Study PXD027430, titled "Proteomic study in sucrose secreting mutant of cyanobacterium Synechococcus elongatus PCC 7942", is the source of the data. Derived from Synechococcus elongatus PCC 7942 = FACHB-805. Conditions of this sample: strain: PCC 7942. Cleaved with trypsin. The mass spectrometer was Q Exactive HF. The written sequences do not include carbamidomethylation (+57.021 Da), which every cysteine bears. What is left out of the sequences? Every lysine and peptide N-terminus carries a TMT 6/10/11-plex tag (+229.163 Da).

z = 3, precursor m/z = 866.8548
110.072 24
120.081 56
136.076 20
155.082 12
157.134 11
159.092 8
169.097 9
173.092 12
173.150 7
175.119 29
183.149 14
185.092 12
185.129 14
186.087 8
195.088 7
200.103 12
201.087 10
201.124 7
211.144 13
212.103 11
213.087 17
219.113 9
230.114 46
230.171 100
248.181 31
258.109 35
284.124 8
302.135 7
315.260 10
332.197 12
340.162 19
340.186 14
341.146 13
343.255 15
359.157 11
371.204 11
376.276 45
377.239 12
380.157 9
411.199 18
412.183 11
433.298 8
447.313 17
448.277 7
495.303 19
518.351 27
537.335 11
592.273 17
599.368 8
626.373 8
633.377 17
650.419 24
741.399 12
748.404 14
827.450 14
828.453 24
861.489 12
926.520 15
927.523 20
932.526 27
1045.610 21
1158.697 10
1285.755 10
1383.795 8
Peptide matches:
- IHGLPLEIIADAINQAKPAR [highly likely]
Elemental formula: C112[13C]8H202N30[15N]2O31
Calculated mass: 2597.5423 Da
Precursor mass error: +0.1 ppm
Explained intensity: 24%
Assigned peaks:
* 175.12 = y1
* 599.37 = y9^2
* 1383.80 = y11
* 343.26 = b1
* 537.34 = b3
* 650.42 = b4
* 495.30 = b7^2
* 861.49 = y14-17^2
* 315.26 = a1
* 110.07 = immonium H
* 230.17 = intact tag